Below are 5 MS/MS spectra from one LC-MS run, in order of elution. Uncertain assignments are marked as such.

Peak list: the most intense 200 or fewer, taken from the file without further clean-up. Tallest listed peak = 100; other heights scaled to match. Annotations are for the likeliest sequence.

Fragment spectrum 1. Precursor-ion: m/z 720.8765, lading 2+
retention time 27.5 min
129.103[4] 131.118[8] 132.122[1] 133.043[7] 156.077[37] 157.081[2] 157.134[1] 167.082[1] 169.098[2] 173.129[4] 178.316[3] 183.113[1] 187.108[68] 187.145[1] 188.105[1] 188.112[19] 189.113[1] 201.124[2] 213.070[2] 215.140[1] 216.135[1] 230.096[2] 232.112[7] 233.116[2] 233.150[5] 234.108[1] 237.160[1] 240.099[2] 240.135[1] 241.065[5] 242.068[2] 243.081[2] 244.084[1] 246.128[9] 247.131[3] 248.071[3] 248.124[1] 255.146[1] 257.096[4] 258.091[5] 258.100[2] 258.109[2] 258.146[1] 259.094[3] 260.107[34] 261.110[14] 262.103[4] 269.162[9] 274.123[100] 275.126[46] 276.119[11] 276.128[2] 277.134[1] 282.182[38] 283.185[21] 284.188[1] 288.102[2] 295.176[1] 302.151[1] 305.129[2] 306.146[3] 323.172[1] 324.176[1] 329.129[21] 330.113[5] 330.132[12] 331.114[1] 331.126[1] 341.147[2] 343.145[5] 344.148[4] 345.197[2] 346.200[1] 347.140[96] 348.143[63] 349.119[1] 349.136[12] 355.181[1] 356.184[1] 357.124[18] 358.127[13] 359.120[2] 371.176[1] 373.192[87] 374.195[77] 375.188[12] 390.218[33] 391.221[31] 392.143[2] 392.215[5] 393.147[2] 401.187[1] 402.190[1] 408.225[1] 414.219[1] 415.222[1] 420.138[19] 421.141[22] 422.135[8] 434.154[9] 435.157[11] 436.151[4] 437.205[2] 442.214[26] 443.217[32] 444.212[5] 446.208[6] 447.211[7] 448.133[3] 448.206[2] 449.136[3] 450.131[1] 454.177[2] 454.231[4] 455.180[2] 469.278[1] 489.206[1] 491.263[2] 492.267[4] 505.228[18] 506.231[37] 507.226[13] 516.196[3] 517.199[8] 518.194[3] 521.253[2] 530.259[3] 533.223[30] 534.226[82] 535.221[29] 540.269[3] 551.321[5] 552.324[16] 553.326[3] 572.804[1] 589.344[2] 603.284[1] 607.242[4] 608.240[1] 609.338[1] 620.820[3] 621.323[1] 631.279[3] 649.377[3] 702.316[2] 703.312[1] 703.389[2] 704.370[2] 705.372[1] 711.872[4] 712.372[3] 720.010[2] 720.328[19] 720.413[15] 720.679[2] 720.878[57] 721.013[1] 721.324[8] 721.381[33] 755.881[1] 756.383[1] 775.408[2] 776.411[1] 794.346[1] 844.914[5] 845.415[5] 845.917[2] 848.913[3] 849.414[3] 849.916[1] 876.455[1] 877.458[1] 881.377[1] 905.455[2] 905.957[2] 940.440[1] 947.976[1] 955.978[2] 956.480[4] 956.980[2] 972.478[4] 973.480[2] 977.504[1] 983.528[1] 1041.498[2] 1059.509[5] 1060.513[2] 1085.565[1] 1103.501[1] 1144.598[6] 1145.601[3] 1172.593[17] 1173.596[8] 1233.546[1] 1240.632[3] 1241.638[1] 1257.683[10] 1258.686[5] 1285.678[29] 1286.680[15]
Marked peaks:
- 156.077: y1
- 269.162: y2
- 469.278: y4
- 983.528: y8
- 492.267: y8++
- 1240.632: y11
- 620.820: y11++
- 201.124: b2
- 258.146: b3
- 972.478: b9
- 1059.509: b10
- 530.259: b10++
- 1172.593: b11
- 1285.678: b12
- 183.113: b2-H2O
- 240.135: b3-H2O
- 1041.498: b10-H2O
- 521.253: b10-H2O++
- 173.129: a2
- 1144.598: a11
- 1257.683: a12
- 711.872: precursor-H2O++
- 720.878: precursor++
- 157.081: y1 13C
- 621.323: y11++ 13C
- 712.372: precursor-H2O++ 13C
- 721.381: precursor++ 13C
- 973.480: b9 13C
- 1060.513: b10 13C
- 1145.601: a11 13C
- 1173.596: b11 13C
- 1241.638: y11 13C
- 1258.686: a12 13C
- 1286.680: b12 13C
Rank 1: SLGAEQRTESIIH
Certainty: 65%
Competing matches: other, probability 35%

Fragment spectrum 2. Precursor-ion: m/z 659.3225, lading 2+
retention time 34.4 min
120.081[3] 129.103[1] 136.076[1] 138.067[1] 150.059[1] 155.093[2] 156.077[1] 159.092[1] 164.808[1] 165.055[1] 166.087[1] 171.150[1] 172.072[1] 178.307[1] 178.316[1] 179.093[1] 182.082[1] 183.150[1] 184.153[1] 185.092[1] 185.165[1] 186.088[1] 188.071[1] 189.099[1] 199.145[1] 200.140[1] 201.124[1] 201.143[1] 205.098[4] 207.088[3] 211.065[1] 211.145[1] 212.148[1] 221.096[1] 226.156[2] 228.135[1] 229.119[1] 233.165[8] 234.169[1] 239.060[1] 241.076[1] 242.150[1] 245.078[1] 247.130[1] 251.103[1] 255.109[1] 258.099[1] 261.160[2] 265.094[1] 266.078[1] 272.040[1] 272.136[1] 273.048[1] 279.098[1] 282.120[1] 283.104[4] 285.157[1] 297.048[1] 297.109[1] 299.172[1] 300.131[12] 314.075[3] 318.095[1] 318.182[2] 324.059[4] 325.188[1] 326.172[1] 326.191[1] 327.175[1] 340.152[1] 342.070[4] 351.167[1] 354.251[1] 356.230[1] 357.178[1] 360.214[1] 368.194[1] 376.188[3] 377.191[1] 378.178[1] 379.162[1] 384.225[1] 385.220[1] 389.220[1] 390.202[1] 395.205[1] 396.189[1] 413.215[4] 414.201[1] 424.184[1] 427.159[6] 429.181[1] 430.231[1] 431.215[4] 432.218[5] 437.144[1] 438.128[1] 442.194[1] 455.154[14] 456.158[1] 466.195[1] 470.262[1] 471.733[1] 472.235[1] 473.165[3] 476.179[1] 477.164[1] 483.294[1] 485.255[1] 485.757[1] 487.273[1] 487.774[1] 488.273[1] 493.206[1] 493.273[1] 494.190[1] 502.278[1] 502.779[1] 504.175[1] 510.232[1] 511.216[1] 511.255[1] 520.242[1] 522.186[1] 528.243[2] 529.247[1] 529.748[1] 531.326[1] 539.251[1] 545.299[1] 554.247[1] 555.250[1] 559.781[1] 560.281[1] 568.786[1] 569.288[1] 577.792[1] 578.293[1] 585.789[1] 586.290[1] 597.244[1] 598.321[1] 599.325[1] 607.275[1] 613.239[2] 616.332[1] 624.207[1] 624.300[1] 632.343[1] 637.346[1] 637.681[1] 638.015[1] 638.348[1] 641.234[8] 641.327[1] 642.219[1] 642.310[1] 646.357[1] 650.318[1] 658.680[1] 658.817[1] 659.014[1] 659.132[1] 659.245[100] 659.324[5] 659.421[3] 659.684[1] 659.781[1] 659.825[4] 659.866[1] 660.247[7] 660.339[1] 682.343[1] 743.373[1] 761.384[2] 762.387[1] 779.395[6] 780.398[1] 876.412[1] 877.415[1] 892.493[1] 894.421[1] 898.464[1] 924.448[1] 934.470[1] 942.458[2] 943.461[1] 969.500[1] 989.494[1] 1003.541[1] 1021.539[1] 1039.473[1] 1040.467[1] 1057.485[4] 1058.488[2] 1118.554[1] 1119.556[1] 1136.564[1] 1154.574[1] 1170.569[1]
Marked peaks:
- 182.082: y1
- 297.109: y2
- 554.247: y4
- 682.343: y5
- 779.395: y6
- 390.202: y6++
- 942.458: y7
- 471.733: y7++
- 1057.485: y8
- 1170.569: y9
- 585.789: y9++
- 261.160: b2
- 376.188: b3
- 539.251: b4
- 892.493: b7
- 1021.539: b8
- 1136.564: b9
- 568.786: b9++
- 279.098: y2-H2O
- 761.384: y6-H2O
- 924.448: y7-H2O
- 1039.473: y8-H2O
- 520.242: y8-H2O++
- 1118.554: b9-H2O
- 559.781: b9-H2O++
- 233.165: a2
- 511.255: a4
- 650.318: precursor-H2O++
- 659.324: precursor++
- 354.251: int PKK
- 389.220: int YPK
- 483.294: int PKKE
- 598.321: int PKKED
- 120.081: F immonium
- 136.076: Y immonium
- 234.169: a2 13C
- 377.191: b3 13C
- 472.235: y7++ 13C
- 555.250: y4 13C
- 560.281: b9-H2O++ 13C
- 569.288: b9++ 13C
- 586.290: y9++ 13C
- 599.325: int PKKED 13C
- 762.387: y6-H2O 13C
- 780.398: y6 13C
- 943.461: y7 13C
- 1058.488: y8 13C
- 1119.556: b9-H2O 13C
Rank 1: FIDYPKKEDY
Certainty: 99%

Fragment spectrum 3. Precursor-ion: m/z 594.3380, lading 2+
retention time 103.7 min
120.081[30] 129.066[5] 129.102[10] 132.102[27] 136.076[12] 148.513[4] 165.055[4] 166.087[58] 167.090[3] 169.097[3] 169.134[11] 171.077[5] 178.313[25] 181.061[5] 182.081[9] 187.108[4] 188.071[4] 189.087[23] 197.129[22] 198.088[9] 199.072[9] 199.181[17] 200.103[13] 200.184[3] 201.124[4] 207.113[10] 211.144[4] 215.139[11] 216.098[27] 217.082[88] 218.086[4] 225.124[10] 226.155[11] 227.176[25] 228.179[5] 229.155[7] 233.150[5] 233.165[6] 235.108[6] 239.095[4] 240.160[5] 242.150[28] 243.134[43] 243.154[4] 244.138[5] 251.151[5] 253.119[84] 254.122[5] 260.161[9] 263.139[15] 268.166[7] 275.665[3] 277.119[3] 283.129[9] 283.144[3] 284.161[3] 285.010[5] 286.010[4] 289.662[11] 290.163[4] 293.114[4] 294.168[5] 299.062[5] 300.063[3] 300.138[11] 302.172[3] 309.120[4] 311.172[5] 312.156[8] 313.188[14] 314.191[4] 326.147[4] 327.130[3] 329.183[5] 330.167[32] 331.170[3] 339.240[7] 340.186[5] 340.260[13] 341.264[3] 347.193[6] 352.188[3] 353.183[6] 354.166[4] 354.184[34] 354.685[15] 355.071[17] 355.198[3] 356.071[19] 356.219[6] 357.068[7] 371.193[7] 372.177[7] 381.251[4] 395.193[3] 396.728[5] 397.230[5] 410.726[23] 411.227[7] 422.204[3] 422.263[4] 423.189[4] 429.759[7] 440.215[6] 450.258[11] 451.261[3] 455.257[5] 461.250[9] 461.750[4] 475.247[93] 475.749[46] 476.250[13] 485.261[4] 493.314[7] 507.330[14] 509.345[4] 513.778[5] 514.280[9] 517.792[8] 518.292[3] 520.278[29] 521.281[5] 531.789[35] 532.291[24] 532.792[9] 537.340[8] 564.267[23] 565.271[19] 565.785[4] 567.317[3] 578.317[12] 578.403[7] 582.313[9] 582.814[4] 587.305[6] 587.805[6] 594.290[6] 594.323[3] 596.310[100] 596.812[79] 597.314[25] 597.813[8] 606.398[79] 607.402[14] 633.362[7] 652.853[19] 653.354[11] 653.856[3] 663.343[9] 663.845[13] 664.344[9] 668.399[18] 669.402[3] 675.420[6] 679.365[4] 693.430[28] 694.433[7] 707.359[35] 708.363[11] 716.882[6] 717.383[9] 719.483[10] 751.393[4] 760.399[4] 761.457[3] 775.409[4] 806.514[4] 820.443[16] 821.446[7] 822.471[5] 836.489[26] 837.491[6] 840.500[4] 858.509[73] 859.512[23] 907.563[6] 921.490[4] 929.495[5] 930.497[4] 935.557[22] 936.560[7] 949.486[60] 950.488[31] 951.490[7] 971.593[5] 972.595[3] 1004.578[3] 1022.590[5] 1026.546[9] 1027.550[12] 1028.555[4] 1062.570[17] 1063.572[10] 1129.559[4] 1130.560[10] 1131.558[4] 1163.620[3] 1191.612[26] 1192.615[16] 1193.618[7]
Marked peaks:
- 166.087: y1
- 253.119: y2
- 352.188: y3
- 520.278: y5
- 633.362: y6
- 761.457: y7
- 858.509: y8
- 429.759: y8++
- 971.593: y9
- 217.082: b2
- 330.167: b3
- 668.399: b6
- 836.489: b8
- 935.557: b9
- 1022.590: b10
- 235.108: y2-H2O
- 840.500: y8-H2O
- 199.072: b2-H2O
- 312.156: b3-H2O
- 1004.578: b10-H2O
- 189.087: a2
- 302.172: a3
- 907.563: a9
- 268.166: int PAV
- 339.240: int IPK
- 340.186: int EIP
- 355.198: int PAVS
- 381.251: int LPAV
- 507.330: int PKLPA
- 606.398: int PKLPAV
- 120.081: F immonium
- 167.090: y1 13C
- 218.086: b2 13C
- 254.122: y2 13C
- 331.170: b3 13C
- 521.281: y5 13C
- 607.402: int PKLPAV 13C
- 669.402: b6 13C
- 837.491: b8 13C
- 859.512: y8 13C
- 936.560: b9 13C
- 972.595: y9 13C
Rank 1: SEIPKLPAVSF
Certainty: 99%

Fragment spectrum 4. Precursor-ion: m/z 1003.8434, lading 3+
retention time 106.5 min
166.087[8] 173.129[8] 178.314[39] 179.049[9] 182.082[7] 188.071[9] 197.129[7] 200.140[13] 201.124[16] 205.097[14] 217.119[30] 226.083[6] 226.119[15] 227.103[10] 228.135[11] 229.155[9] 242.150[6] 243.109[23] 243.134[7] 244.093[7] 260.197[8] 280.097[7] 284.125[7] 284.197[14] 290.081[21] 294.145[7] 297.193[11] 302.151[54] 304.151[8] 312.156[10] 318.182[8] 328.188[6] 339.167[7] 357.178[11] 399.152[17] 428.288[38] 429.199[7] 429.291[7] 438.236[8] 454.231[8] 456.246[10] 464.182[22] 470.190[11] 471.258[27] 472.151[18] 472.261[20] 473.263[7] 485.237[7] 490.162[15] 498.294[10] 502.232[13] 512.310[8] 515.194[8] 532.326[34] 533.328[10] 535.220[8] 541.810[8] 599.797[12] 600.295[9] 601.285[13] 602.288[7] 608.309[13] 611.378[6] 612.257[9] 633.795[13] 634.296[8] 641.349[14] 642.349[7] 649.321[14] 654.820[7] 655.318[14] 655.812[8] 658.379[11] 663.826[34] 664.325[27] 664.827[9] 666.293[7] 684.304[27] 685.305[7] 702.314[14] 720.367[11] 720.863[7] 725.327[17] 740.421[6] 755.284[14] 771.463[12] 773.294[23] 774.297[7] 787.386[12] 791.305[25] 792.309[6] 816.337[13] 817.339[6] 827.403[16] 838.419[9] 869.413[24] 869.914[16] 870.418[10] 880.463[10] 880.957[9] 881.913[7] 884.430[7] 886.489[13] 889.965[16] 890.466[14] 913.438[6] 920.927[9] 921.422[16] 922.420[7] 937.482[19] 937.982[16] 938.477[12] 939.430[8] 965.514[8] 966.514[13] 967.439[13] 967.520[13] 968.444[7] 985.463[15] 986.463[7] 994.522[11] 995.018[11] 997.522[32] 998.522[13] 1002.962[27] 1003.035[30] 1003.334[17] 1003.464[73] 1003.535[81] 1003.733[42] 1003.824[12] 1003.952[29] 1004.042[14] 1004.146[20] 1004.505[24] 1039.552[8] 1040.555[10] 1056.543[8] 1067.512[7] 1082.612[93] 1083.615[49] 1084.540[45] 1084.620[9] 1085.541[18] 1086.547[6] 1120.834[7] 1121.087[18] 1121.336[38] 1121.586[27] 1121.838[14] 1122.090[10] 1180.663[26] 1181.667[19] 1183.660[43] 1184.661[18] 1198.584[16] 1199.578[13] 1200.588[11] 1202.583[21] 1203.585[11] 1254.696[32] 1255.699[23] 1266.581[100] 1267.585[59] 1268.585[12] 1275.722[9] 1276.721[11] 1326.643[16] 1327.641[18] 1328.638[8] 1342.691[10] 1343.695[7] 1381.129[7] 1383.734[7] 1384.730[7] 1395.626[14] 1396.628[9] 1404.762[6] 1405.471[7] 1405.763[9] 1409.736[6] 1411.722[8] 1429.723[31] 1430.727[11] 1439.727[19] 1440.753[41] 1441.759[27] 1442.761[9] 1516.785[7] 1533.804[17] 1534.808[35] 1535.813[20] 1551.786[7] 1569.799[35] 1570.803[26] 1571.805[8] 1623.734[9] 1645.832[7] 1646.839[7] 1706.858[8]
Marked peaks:
- 260.197: y2
- 428.288: y4
- 658.379: y6
- 771.463: y7
- 886.489: y8
- 1082.612: y10
- 541.810: y10++
- 1183.660: y11
- 1254.696: y12
- 1383.734: y13
- 1440.753: y14
- 1569.799: y15
- 243.109: b2
- 485.237: b4
- 827.403: b7
- 884.430: b8
- 985.463: b9
- 1084.540: b10
- 1198.584: b11
- 599.797: b11++
- 1326.643: b12
- 663.826: b12++
- 1439.727: b13
- 720.367: b13++
- 913.438: b17++
- 1551.786: y15-H2O
- 226.083: b2-NH3
- 1067.512: b10-NH3
- 654.820: b12-H2O++
- 655.318: b12-NH3++
- 869.413: b16-NH3++
- 1056.543: a10
- 244.093: int ADG
- 297.193: int PAK
- 312.156: int PVN[+0.9840]
- 328.188: int VN[+0.9840]L
- 429.199: int IEGE
- 429.291: y4 13C
- 600.295: b11++ 13C
- 664.325: b12++ 13C
- 664.827: b12++ 13C2
- 720.863: b13++ 13C
- 869.914: b16-NH3++ 13C
- 870.418: b16-NH3++ 13C2
- 986.463: b9 13C
- 1083.615: y10 13C
- 1084.620: y10 13C2
- 1085.541: b10 13C
- 1086.547: b10 13C2
- 1184.661: y11 13C
- 1199.578: b11 13C
- 1200.588: b11 13C2
- 1255.699: y12 13C
- 1327.641: b12 13C
- 1328.638: b12 13C2
- 1384.730: y13 13C
- 1441.759: y14 13C
- 1442.761: y14 13C2
- 1570.803: y15 13C
- 1571.805: y15 13C2
Rank 1: NQELRADGTVNQIEGEATPVN[+0.9840]LTEPAKL as its M+1 isotope
Certainty: 90%

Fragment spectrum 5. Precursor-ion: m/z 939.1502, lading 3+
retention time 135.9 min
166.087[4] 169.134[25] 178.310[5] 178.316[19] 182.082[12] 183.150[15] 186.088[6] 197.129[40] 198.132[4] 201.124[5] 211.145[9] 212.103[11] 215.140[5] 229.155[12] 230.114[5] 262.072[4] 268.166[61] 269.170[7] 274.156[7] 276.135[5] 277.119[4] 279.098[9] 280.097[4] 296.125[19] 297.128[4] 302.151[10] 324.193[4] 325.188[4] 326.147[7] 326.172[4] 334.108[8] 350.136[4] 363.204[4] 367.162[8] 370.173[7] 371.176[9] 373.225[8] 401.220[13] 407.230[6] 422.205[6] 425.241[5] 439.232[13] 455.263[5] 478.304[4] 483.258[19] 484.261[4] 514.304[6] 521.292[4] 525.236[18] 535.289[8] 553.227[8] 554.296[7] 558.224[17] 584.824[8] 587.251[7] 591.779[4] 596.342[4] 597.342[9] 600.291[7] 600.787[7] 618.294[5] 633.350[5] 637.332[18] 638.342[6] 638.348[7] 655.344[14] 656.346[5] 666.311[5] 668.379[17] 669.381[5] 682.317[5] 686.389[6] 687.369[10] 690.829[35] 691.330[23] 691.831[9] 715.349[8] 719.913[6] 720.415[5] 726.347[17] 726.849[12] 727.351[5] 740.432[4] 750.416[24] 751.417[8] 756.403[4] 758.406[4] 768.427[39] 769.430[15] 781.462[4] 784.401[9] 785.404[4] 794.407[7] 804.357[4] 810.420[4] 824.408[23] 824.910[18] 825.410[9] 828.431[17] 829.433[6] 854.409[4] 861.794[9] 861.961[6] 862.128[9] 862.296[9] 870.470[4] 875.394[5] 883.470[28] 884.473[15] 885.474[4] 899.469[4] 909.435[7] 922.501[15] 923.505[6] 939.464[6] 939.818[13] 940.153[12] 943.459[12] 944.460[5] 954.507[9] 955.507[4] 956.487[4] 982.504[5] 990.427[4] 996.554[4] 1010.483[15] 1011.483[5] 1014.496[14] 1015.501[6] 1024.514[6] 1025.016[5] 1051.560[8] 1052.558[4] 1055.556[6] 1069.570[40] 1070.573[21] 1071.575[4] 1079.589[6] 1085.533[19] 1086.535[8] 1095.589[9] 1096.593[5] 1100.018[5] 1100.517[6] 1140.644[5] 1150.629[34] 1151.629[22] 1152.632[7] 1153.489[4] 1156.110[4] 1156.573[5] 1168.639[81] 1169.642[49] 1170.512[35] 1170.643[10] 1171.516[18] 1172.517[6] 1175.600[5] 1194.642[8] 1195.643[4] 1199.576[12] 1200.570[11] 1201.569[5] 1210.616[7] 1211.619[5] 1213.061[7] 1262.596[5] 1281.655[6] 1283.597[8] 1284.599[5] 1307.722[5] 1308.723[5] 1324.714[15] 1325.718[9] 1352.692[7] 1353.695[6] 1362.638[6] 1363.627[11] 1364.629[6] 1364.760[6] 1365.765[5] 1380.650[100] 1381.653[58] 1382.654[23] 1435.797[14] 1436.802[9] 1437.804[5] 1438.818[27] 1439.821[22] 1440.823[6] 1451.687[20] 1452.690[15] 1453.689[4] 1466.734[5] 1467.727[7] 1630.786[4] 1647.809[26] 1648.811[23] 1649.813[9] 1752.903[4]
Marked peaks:
- 182.082: y1
- 296.125: y2
- 367.162: y3
- 553.227: y5
- 666.311: y6
- 794.407: y7
- 909.435: y8
- 1010.483: y9
- 1170.512: y10
- 1283.597: y11
- 1380.650: y12
- 690.829: y12++
- 1451.687: y13
- 726.347: y13++
- 1647.809: y15
- 824.408: y15++
- 1024.514: y19++
- 215.140: b2
- 655.344: b7
- 768.427: b8
- 922.501: b10
- 1069.570: b11
- 1168.639: b12
- 1364.760: b14
- 1435.797: b15
- 279.098: y2-NH3
- 350.136: y3-NH3
- 1153.489: y10-NH3
- 1362.638: y12-H2O
- 1363.627: y12-NH3
- 682.317: y12-NH3++
- 1630.786: y15-NH3
- 197.129: b2-H2O
- 268.166: b3-H2O
- 637.332: b7-H2O
- 750.416: b8-H2O
- 1051.560: b11-H2O
- 1150.629: b12-H2O
- 740.432: a8
- 1140.644: a12
- 183.150: int LP-CO
- 186.088: int AN
- 211.145: int LP
- 302.151: int PGF
- 370.173: int PGSQ
- 371.176: int PIC[+57.0215]
- 401.220: int PGFV
- 478.304: int PVAPI
- 483.258: int PGSQL
- 587.251: int PIC[+57.0215]TD
- 597.342: int PGFVPV
- 715.349: int PIC[+57.0215]TDK
- 198.132: b2-H2O 13C
- 269.170: b3-H2O 13C
- 297.128: y2 13C
- 484.261: int PGSQL 13C
- 656.346: b7 13C
- 691.330: y12++ 13C
- 691.831: y12++ 13C2
- 726.849: y13++ 13C
- 727.351: y13++ 13C2
- 751.417: b8-H2O 13C
- 769.430: b8 13C
- 824.910: y15++ 13C
- 825.410: y15++ 13C2
- 923.505: b10 13C
- 1011.483: y9 13C
- 1025.016: y19++ 13C
- 1052.558: b11-H2O 13C
- 1070.573: b11 13C
- 1071.575: b11 13C2
- 1151.629: b12-H2O 13C
- 1152.632: b12-H2O 13C2
- 1169.642: b12 13C
- 1170.643: b12 13C2
- 1171.516: y10 13C
- 1172.517: y10 13C2
- 1284.599: y11 13C
- 1364.629: y12-NH3 13C
- 1365.765: b14 13C
- 1381.653: y12 13C
- 1382.654: y12 13C2
- 1436.802: b15 13C
- 1437.804: b15 13C2
- 1452.690: y13 13C
- 1453.689: y13 13C2
- 1648.811: y15 13C
- 1649.813: y15 13C2
Rank 1: LTAPGSQLPGFVPVAPIC[+57.0215]TDKIN[+0.9840]AANY
Certainty: 95%

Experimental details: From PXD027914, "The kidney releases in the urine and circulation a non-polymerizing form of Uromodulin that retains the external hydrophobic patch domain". Taxon: Homo sapiens. The sample: method: Orbitrap Fusion Lumos, chymotrypsin digest, EThcD. The digest was prepared with chymotrypsin. Fragmentation: HCD.